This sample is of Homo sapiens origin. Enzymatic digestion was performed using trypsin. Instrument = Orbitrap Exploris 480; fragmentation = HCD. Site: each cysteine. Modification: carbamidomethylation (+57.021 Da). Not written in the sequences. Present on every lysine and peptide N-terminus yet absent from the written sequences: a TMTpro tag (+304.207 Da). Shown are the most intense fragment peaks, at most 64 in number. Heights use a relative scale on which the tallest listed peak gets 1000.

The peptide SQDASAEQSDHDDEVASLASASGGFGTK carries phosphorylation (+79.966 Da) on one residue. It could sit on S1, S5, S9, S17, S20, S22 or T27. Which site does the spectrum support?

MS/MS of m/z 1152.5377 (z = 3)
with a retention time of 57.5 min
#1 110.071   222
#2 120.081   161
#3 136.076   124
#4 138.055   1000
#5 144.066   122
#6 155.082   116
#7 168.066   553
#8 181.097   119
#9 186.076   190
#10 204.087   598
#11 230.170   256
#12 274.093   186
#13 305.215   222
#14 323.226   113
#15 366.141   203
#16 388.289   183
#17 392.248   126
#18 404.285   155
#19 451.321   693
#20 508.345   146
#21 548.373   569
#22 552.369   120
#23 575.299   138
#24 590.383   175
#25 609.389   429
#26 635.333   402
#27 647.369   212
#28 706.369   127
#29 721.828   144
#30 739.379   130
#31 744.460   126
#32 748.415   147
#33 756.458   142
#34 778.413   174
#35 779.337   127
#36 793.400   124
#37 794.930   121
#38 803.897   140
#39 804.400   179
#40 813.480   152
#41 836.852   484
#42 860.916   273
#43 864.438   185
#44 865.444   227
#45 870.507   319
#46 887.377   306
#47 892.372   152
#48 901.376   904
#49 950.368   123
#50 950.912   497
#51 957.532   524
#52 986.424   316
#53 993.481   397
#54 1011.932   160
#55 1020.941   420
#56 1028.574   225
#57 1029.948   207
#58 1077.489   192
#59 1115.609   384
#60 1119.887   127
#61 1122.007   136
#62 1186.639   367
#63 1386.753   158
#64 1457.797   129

Modification site S9, peptide SQDASAEQS(ph)DHDDEVASLASASGGFGTK. A fit to b5 at 793.400, b6 at 864.438 and b7 at 993.481 is obtained with S9 and not with S5. Supporting ion data: b3 at 635.333, b6 at 864.438 and b7 at 993.481. Fit: S9, not S1. ion(s): b14++ at 950.368, y12 at 1386.753 and y13 at 1457.797 | fits: S9 | does not fit: S17.

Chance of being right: 90%
Identified fragments: 110.071 immonium H; 120.081 immonium F; 305.215 tag ion; 392.248 b1; 451.321 y1; 552.369 y2; 609.389 y3; 635.333 b3; 706.369 b4; 721.828 b11-H3PO4++; 756.458 y4; 779.337 b12-H3PO4++; 793.400 b5; 813.480 y5; 836.852 b13-H3PO4++; 864.438 b6; 870.507 y6; 901.376 b14-H3PO4++; 950.368 b14++; 950.912 b15-H3PO4++; 957.532 y7; 986.424 b16-H3PO4++; 993.481 b7; 1028.574 y8; 1029.948 b17-H3PO4++; 1115.609 y9; 1122.007 b19-H3PO4++; 1186.639 y10; 1386.753 y12; 1457.797 y13